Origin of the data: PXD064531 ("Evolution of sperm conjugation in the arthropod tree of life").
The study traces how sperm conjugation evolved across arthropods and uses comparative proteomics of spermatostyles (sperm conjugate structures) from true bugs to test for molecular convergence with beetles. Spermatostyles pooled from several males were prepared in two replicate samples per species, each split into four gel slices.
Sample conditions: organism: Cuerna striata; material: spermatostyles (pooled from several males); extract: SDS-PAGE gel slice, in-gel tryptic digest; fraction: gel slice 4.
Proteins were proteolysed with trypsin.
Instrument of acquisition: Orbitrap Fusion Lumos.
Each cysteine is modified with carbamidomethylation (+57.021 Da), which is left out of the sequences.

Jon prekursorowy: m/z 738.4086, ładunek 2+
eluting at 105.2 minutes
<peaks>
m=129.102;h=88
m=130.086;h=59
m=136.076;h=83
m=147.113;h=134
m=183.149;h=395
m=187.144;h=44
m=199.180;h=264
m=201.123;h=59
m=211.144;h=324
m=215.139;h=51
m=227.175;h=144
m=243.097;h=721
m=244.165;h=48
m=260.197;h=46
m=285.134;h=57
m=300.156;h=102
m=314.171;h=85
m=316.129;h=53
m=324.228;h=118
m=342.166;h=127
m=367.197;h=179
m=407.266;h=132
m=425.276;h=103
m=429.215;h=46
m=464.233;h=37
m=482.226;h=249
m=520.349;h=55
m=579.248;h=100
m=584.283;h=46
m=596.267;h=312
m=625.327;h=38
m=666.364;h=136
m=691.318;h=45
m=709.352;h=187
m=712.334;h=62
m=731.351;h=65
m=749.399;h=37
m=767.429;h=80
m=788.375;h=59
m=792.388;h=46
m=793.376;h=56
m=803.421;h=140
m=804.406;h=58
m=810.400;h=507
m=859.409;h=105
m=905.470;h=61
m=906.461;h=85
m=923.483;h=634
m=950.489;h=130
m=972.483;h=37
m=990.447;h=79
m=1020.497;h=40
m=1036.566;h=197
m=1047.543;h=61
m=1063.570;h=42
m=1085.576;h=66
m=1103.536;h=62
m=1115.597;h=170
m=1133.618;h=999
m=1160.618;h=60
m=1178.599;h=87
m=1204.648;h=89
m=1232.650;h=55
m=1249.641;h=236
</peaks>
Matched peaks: {"129.102": "y1-H2O", "130.086": "y1-NH3", "147.113": "y1", "199.180": "a2", "227.175": "b2", "260.197": "y2", "625.327": "y10++", "666.364": "y5", "803.421": "y6", "950.489": "y7", "1063.570": "y8", "1085.576": "b9", "1178.599": "y9", "1249.641": "y10"}
Candidate peptides:
1. LLADLFHFQMLK, very high
Formula: C71H110N16O16S | Error: +1.4 ppm | Intensity explained: 18% | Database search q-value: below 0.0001 | From protein: Putative hydroxypyruvate isomerase (g.18730, A0A1B6GYA6) | Precursor neutral mass: 1474.803 Da